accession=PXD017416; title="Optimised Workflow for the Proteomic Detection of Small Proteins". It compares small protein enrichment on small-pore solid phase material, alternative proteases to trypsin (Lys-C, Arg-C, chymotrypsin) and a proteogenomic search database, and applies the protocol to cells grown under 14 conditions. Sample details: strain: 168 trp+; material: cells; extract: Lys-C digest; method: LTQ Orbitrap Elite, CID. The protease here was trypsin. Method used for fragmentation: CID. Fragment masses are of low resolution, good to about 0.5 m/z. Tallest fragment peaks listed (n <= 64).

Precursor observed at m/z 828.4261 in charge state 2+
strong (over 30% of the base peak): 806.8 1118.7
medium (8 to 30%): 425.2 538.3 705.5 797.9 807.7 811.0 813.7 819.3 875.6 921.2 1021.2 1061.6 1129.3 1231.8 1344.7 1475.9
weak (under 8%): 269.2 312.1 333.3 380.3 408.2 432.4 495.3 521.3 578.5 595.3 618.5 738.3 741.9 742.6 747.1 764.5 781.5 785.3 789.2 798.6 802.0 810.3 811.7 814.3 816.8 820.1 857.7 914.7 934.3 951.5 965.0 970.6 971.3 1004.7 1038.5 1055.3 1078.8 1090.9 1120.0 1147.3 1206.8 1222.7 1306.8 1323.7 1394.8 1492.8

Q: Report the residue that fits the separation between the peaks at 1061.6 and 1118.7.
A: Observed 57.1, residue mass 57.0, matched to glycine (G).

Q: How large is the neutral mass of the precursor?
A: Subtract 1.00728 from the m/z and multiply the result by 2: 1654.838 Da.

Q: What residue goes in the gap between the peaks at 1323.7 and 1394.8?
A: A residue mass of 71.0, that of alanine (A), matches the observed gap of 71.1.

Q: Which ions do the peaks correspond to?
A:
333.3	y3 +ADK
432.4	y4 +V
618.5	y6 +SV
705.5	y7 +S
875.6	y9 +GL
1004.7	y10 +E
1061.6	y11 +G
1118.7	y12 +G
1231.8	y13 +I
1344.7	y14 +L
1475.9	y15 +M
312.1	b2 +[Carbamyl]-HM
425.2	b3 +L
538.3	b4 +I
595.3	b5 +G
781.5	b7 +GE
951.5	b9 +GL
1038.5	b10 +S
1323.7	b13 +SVV
1394.8	b14 +A
857.7	y9-18
408.2	b3-17
521.3	b4-17
1206.8	b12-18
1492.8	b15-17
819.3	precursor-18^2

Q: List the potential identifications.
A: [Carbamyl]-HMLIGGEGLSSVVADK
Posterior probability: 85%
Next best: none of these (prob. 15%)